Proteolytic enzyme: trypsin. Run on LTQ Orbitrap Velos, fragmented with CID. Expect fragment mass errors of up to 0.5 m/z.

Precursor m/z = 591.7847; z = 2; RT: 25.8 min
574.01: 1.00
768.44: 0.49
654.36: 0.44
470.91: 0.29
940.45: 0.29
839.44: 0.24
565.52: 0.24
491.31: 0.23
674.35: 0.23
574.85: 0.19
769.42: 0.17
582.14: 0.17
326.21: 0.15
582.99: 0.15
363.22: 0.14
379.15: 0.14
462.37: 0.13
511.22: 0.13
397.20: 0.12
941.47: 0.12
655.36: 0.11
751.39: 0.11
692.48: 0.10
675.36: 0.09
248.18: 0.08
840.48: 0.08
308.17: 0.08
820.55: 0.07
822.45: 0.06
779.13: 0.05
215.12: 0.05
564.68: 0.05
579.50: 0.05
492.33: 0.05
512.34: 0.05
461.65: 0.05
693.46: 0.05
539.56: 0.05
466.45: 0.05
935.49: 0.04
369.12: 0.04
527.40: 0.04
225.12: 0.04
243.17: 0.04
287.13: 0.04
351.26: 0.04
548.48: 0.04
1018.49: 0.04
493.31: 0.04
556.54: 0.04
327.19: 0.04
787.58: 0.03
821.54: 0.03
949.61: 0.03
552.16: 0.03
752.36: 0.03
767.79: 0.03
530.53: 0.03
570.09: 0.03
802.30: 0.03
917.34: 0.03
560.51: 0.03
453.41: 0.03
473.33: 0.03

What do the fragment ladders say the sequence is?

Precursor record: m/z 591.7847 | charge 2+ | neutral mass 1181.555 Da.

Start at 19.018 (water plus a proton) and follow the y series from the C-terminus:
y2 248.18: +229.16 = a gap that may be D + N, or K/Q + T (this step gives no order)
y3 363.22: +115.04 = D
y4 491.31: +128.09 = K/Q
y5 654.36: +163.05 = Y
y6 768.44: +114.08 = N
y7 839.44: +71.00 = A
y8 940.45: +101.01 = T
How far from the last y ion to MH+? 242.11 = a gap that may be E + L/I, or K/Q + N (this step gives no order)

The b-ion series, read from the N-terminus, with a start of 1.007 (one proton):
b2 243.17: +242.16 = a gap that may be E + L/I, or K/Q + N (this step gives no order)
b? 692.48: +449.31 = unidentified residues
b? 820.55: +128.07 = K/Q
b? 935.49: +114.94 = D
Last b ion to whole peptide (MH+, less water): 229.06 = a gap that may be D + N, or K/Q + T (this step gives no order)

Together the steps give <gap 242.16>TANY(K/Q)D<gap 229.16>, with each open stretch written as its mass.

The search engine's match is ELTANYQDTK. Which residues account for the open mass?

EL accounts for the 242.16 gap (calc. 242.127).
TK accounts for the 229.16 gap (calc. 229.143).
Its calculated mass is 1181.556 Da, and the precursor gives 1181.555.

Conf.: confident
Annotated peaks: 215.12 a_2, 225.12 b_2-H2O, 243.17 b_2, 248.18 y_2, 326.21 b_3-H2O, 363.22 y_3, 397.20 b_4-H2O, 470.91 y_8 2+, 473.33 y_4-H2O, 491.31 y_4, 492.33 y_4 13C, 511.22 b_5-H2O, 527.40 y_9 2+, 654.36 y_5, 655.36 y_5 13C, 674.35 b_6-H2O, 692.48 b_6, 693.46 b_6 13C, 751.39 y_6-NH3, 752.36 y_6-NH3 13C, 768.44 y_6, 769.42 y_6 13C, 820.55 b_7, 821.54 b_7 13C, 822.45 y_7-NH3, 839.44 y_7, 840.48 y_7 13C, 935.49 b_8, 940.45 y_8, 941.47 y_8 13C, 1018.49 b_9-H2O